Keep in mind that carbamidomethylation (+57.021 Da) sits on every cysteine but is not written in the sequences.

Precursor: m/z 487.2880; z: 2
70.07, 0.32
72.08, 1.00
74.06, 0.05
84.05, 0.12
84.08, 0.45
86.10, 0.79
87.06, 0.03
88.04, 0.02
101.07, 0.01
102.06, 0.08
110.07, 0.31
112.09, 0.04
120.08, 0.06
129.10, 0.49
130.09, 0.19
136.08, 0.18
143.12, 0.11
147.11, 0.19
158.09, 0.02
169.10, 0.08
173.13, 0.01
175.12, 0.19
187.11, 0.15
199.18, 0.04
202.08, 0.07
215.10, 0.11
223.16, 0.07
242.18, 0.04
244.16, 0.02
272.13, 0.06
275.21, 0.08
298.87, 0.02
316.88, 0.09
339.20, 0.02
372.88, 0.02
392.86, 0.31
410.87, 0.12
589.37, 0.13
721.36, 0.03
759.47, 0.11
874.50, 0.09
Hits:
#1 VDGISNLKK - 99%
Elemental formula: C42H76N12O14 | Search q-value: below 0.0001 | Observed mass: 972.561 Da
Ions assigned:
70.07, 0.32 ?
72.08, 1.00 Imm-V
74.06, 0.05 ?
84.05, 0.12 ?
84.08, 0.45 Imm-K-NH3
86.10, 0.79 Imm-L/I
87.06, 0.03 Imm-N
88.04, 0.02 Imm-D
101.07, 0.01 ?
102.06, 0.08 ?
110.07, 0.31 ?
112.09, 0.04 ?
120.08, 0.06 ?
129.10, 0.49 y1-H2O
130.09, 0.19 y1-NH3
136.08, 0.18 ?
143.12, 0.11 ?
147.11, 0.19 y1
158.09, 0.02 ?
169.10, 0.08 ?
173.13, 0.01 ?
175.12, 0.19 ?
187.11, 0.15 a2
199.18, 0.04 ?
202.08, 0.07 int(SN)
215.10, 0.11 b2
223.16, 0.07 ?
242.18, 0.04 int(LK)
244.16, 0.02 ?
272.13, 0.06 b3
275.21, 0.08 y2
298.87, 0.02 ?
316.88, 0.09 ?
339.20, 0.02 ?
372.88, 0.02 ?
392.86, 0.31 ?
410.87, 0.12 ?
589.37, 0.13 y5
721.36, 0.03 ?
759.47, 0.11 y7
874.50, 0.09 y8

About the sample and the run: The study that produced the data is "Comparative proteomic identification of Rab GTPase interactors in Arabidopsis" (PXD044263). Sample species: Arabidopsis thaliana. Sample conditions: strain: Col-0; material: roots; treatment: naphthyl acetic acid; dose: 5 µM; time: 3 days after treatment (17 days growth); medium: 0.3x Murashige and Skoog, 1% sucrose, liquid; extract: anti-GFP co-immunoprecipitation of crosslinked microsomes. Enzyme used for proteolysis: trypsin. Instrument for these spectra: Q Exactive.